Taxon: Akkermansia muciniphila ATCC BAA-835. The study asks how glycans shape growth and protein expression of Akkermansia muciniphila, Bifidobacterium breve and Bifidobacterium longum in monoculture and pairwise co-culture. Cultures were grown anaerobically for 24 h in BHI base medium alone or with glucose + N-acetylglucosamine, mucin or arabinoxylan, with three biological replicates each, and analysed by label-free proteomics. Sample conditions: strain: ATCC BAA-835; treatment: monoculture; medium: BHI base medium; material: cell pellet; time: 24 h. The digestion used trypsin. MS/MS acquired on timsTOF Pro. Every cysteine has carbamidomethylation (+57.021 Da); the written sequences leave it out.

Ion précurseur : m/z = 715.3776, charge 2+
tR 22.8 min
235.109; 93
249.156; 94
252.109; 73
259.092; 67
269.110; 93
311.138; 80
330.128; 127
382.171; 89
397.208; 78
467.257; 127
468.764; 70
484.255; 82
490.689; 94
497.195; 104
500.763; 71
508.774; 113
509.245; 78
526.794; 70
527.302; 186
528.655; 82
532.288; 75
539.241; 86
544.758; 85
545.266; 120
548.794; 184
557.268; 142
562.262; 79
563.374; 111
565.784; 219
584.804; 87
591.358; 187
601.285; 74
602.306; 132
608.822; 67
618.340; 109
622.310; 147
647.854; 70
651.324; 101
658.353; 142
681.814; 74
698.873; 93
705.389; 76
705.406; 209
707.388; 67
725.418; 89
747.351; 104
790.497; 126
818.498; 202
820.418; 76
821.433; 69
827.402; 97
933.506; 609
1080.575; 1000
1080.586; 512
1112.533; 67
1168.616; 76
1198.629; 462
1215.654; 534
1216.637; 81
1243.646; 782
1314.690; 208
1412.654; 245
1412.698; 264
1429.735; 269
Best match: IINLHNLDFYAP
Chance of being right: 0.99
Mass error: +0.3 ppm
Explained intensity: 35%
Bond coverage: 8 of 11
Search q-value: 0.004
From protein: Phosphodiesterase, MJ0936 family (Amuc_0099, B2ULQ0)
Position in protein: 158-169
Species: Akkermansia muciniphila
Measured neutral mass: 1428.741 Da
Order taken from the database: I1-N3, L4-H5
Annotated peaks:
  467.257 b8(2+)
  532.288 b9-NH3(2+)
  545.266 y9(2+)
  591.358 b5
  705.406 b6
  790.497 a7
  818.498 b7
  933.506 b8
  1080.586 b9
  1215.654 a10
  1243.646 b10
  1314.690 b11